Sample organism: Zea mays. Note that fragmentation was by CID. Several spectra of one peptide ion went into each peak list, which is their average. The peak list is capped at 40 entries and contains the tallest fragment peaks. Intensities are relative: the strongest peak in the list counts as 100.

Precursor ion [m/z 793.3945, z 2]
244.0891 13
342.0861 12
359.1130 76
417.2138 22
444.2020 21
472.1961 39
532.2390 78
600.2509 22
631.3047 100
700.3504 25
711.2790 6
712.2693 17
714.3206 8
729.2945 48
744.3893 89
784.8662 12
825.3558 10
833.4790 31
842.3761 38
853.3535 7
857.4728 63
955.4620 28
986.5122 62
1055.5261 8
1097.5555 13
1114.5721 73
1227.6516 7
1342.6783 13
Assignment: DQDIQELLVDNQR
Certainty: 0.99
Modifications: none; Monoisotopic mass: 1584.7744 Da; Bond coverage: 9 of 12; Order taken from the database: D1-Q2, N11-R13
Fragment annotation: 417.2138 (y3) | 532.2390 (y4) | 631.3047 (y5) | 744.3893 (y6) | 857.4728 (y7) | 986.5122 (y8) | 1114.5721 (y9) | 1227.6516 (y10) | 1342.6783 (y11) | 244.0891 (b2) | 359.1130 (b3) | 472.1961 (b4) | 600.2509 (b5) | 729.2945 (b6) | 842.3761 (b7) | 955.4620 (b8) | 342.0861 (b3-NH3) | 711.2790 (b6-H2O) | 712.2693 (b6-NH3) | 825.3558 (b7-NH3) | 444.2020 (a4) | 784.8662 (prec-NH3++)